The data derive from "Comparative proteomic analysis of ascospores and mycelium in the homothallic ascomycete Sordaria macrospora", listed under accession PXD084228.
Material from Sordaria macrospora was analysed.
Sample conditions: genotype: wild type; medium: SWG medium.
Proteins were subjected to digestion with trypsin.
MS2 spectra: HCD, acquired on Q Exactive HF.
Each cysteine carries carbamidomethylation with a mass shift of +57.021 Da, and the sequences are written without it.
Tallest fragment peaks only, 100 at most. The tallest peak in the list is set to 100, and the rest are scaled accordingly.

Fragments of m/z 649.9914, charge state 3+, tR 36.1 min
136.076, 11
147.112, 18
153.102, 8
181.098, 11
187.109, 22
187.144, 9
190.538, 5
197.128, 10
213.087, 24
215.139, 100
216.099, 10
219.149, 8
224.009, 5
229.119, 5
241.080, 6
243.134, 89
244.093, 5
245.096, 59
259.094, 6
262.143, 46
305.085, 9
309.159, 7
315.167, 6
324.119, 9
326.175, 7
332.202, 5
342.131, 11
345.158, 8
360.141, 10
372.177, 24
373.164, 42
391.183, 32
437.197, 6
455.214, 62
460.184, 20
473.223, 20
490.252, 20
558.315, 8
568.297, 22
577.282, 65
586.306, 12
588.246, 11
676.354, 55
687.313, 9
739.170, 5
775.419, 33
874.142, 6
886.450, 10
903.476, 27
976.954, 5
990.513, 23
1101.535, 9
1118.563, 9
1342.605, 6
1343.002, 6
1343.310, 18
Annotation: 147.11: y1, 187.11: int(VS), 215.14: a2, 216.10: int(QS), 229.12: int(VE), 241.08: int(EE-H2O), 243.13: b2, 245.10: int(PM[Oxidation]), 259.09: int(EE), 262.14: y2, 315.17: int(SQV), 342.13: int(EET-H2O), 360.14: int(EET), 372.18: b3, 391.18: y3, 455.21: b4-H2O, 460.18: int(PM[Oxidation]QS), 473.22: b4, 490.25: y4, 558.32: a5, 568.30: b5-H2O, 577.28: y5, 586.31: b5, 588.25: int(PM[Oxidation]QSQ), 676.35: y6, 687.31: int(PM[Oxidation]QSQV), 775.42: y7, 886.45: y8-NH3, 903.48: y8, 990.51: y9, 1101.54: y10-NH3, 1118.56: y10
Likeliest peptide: LEETIPM[Oxidation]QSQVVSVEDK (firm, 99%)
Formula: C82H138N20O32S | Error: +0.9 ppm | From protein: Importin-95 (SMACR_05454, A0A8S8ZI08) | Organism: Sordaria macrospora | Residues whose order the peaks leave open: L1-E2, P6-M7